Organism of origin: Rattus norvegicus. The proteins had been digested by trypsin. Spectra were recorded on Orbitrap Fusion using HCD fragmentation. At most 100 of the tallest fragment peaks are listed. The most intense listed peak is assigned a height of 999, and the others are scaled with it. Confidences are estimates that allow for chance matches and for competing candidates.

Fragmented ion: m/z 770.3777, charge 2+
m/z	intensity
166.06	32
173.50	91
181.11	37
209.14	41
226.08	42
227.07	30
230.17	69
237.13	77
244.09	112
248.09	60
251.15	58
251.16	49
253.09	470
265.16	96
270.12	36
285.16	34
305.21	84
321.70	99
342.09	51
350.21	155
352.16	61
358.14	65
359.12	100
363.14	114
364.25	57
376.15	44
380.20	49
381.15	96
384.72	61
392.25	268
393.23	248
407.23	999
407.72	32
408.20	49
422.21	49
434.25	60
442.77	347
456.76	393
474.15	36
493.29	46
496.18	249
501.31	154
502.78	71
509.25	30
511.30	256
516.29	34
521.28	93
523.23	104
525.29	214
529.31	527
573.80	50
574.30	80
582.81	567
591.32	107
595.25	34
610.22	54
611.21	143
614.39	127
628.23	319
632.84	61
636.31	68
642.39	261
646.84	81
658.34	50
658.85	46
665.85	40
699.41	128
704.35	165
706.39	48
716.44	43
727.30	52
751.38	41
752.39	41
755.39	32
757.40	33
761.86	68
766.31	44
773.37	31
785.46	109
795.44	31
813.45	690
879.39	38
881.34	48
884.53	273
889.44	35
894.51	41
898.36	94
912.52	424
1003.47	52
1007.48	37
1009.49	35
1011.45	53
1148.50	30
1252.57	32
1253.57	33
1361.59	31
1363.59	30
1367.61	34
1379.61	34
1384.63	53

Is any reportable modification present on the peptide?
Yes. Reportable: a TMTpro tag on the N-terminus.

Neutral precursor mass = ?
1538.741 Da, i.e. (m/z − 1.00728) × 2.

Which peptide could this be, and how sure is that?
(tmtpro)-SHLGNVHDQDN 0.99

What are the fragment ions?
209.14 internal VH-CO; 237.13 internal VH; 244.09 internal DQ; 248.09 y2; 251.15 internal HL; 253.09 internal HD; 285.16 internal LGN; 305.21 cleaved tag; 352.16 internal VHD; 358.14 y3-H2O; 359.12 y3-NH3; 364.25 a1; 376.15 y3; 381.15 internal HDQ; 392.25 b1; 407.23 b5(2+); 408.20 internal GNVH; 422.21 internal HLGN; 456.76 b6(2+); 474.15 y4-NH3; 496.18 internal HDQD; 501.31 a2; 511.30 b2-H2O; 516.29 b7-H2O(2+); 525.29 b7(2+); 529.31 b2; 573.80 b8-H2O(2+); 574.30 b8-NH3(2+); 582.81 b8(2+); 610.22 y5-H2O; 611.21 y5-NH3; 614.39 a3; 628.23 y5; 642.39 b3; 646.84 b9(2+); 699.41 b4; 704.35 b10(2+); 727.30 y6; 761.86 p-NH3(2+); 785.46 a5; 795.44 b5-H2O; 813.45 b5; 881.34 y8-NH3; 884.53 a6; 894.51 b6-H2O; 898.36 y8; 912.52 b6; 1011.45 y9; 1148.50 y10

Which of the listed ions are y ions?
y2, y3, y5, y6, y8, y9 and y10.

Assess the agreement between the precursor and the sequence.
The mass error is +0.7 ppm, as the calculated m/z is 770.3772.

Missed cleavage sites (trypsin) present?
Zero missed sites.

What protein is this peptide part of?
PEST proteolytic signal-containing nuclear protein (Pcnp, Q7TP40), residues 179 to 189 (not unique: other genes encoding it, 1).